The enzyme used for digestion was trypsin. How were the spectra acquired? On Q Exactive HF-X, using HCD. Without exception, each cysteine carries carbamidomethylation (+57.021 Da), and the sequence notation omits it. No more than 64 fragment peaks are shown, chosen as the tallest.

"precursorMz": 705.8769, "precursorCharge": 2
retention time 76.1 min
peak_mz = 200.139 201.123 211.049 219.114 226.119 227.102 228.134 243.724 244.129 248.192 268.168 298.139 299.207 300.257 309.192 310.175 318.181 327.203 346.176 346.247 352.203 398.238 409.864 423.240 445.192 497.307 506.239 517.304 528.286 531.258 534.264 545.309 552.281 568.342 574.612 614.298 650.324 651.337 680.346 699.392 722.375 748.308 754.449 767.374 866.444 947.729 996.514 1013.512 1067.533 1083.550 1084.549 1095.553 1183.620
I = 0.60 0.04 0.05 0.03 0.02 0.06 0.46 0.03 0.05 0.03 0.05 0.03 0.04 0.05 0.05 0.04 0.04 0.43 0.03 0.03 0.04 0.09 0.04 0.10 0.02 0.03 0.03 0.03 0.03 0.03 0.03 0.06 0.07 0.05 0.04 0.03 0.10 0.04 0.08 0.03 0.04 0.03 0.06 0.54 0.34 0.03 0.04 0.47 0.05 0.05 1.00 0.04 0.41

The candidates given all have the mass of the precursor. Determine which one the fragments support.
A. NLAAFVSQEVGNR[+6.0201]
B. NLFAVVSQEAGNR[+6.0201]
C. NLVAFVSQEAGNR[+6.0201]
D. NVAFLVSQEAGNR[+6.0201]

Choice C (NLVAFVSQEAGNR[+6.0201]).

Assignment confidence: 0.99
Matched peaks:
352.203 y3 +GNR[+6.0201]
423.240 y4 +A
552.281 y5 +E
680.346 y6 +Q
767.374 y7 +S
866.444 y8 +V
1013.512 y9 +F
1084.549 y10 +A
1183.620 y11 +V
228.134 b2 +NL
327.203 b3 +V
398.238 b4 +A
545.309 b5 +F
1067.533 y10-NH3
309.192 b3-H2O
310.175 b3-NH3
528.286 b5-NH3
200.139 a2
299.207 a3
219.114 int(AF)
318.181 int(VAF)